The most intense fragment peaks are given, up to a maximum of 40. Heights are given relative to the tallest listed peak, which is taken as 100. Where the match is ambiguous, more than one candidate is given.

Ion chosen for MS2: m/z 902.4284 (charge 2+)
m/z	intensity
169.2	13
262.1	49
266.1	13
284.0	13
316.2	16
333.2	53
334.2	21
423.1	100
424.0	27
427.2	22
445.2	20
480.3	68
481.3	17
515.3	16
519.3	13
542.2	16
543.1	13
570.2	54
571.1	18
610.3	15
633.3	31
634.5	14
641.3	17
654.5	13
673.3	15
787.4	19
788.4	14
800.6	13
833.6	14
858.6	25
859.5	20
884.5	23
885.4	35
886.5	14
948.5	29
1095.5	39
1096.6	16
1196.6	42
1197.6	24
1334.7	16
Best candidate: ESLDYTFDTVNQMIK (confident)
Modifications: none
Chemical formula: C79H122N18O28S
Calculated monoisotopic mass: 1802.8397 Da
Precursor mass error: +1.4 ppm
Bonds covered: 7 of 14
Order taken from the database: E1-D4, T9-V10, Q12-K15
Annotation: 427.2 -> b4-H2O, 445.2 -> b4, 519.3 -> y4, 633.3 -> y5, 634.5 -> y5 isotope, 833.6 -> y7, 948.5 -> y8, 1095.5 -> y9, 1096.6 -> y9 isotope, 1196.6 -> y10, 1197.6 -> y10 isotope

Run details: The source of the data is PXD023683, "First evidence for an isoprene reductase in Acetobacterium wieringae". Cleaved with trypsin. Data were collected with HCD fragmentation on Orbitrap Fusion Lumos. Low-resolution MS/MS; allow 0.5 m/z on fragment masses.